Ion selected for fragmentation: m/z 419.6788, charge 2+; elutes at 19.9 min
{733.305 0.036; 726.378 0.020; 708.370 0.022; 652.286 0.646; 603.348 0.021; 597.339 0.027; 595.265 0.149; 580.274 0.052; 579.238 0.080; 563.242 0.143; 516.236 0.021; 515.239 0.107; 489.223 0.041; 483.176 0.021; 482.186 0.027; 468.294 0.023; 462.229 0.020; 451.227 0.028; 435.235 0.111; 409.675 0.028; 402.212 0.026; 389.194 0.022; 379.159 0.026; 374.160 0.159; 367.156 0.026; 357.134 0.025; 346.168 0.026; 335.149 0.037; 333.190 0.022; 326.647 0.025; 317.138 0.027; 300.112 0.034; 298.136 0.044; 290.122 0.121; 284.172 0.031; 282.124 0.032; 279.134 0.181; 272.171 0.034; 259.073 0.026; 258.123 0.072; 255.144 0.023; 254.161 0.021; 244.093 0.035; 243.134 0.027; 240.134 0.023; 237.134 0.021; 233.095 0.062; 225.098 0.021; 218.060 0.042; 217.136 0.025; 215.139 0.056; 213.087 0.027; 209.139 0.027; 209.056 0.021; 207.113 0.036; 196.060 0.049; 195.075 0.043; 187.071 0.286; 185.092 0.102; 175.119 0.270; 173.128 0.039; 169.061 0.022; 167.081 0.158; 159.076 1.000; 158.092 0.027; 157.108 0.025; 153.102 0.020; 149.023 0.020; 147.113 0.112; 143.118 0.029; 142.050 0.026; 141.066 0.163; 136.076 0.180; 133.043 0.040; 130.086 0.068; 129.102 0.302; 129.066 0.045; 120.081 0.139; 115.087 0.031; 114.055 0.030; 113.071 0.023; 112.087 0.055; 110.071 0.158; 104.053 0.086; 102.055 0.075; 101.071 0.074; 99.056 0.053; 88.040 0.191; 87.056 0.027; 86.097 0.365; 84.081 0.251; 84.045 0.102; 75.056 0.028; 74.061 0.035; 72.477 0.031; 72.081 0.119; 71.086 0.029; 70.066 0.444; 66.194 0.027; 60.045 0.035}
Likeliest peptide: DAGC[+57.0215]RPY
Match probability: 0.75
Ions assigned:
m/z 279.134: y2
m/z 435.235: y3
m/z 595.265: y4
m/z 298.136: y4 2+
m/z 652.286: y5
m/z 326.647: y5 2+
m/z 187.071: b2
m/z 244.093: b3
m/z 169.061: b2-H2O
m/z 88.040: a1
m/z 159.076: a2
m/z 374.160: int. GC[+57.0215]R
m/z 70.066: imm P
m/z 112.087: imm R-NH3
m/z 133.043: imm C(cam)
m/z 136.076: imm Y

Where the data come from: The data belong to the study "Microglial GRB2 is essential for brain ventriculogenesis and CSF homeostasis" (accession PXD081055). Species of origin: Mus musculus. Experimental condition: material: whole brain; genotype: wild type (Grb2 fl/fl control). Digested with trypsin. Mass spectrometer: Q Exactive Plus. Fragmentation method: HCD.